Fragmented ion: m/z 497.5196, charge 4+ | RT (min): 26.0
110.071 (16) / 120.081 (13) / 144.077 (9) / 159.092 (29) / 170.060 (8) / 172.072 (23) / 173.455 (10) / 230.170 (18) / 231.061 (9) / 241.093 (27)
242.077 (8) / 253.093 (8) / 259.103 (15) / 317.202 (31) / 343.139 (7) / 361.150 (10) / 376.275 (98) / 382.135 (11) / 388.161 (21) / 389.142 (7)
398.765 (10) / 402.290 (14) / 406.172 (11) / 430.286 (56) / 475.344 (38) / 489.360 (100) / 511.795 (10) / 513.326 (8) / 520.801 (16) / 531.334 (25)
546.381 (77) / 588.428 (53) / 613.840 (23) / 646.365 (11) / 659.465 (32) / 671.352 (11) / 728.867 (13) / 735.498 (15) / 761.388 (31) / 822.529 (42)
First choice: [TMT6plex]-SLTN[Deamidated]DWEDHLAVK[TMT6plex]
Confidence: almost certain, 99%
Alternatives: n/a
PTMs: a TMT 6/10/11-plex tag on the N-terminus, deamidation on N4 and a TMT 6/10/11-plex tag on K13
Formula: C83[13C]8H141N19[15N]2O28
Monoisotopic mass: 1986.0464 Da
Precursor mass error: +1.5 ppm
Share of listed intensity explained: 61%
Bonds covered: 11 of 12
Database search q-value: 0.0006
Ion assignments: Imm-H (110.07) | Imm-W (159.09) | cleaved tag (230.17) | internal N[Deamidated]D (231.06) | internal DH (253.09) | b1+ (317.20) | y1+ (376.28) | internal EDH (382.14) | y5++ (398.77) | a2+ (402.29) | b2+ (430.29) | y2+ (475.34) | y7-H2O++ (511.80) | b3-H2O+ (513.33) | y7++ (520.80) | b3+ (531.33) | y3+ (546.38) | y8++ (613.84) | b4+ (646.37) | y4+ (659.47) | y9++ (671.35) | y10++ (728.87) | b5+ (761.39)

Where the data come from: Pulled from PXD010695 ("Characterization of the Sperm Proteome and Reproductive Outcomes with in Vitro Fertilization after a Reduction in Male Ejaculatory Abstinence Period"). Source organism: Homo sapiens. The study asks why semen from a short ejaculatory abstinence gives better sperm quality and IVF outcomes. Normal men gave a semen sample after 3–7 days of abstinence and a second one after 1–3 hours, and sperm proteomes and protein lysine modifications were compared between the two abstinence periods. The sample: material: sperm from semen; clinical group: normal. Digestion enzyme: trypsin. Instrument: Orbitrap Fusion; fragmentation: HCD.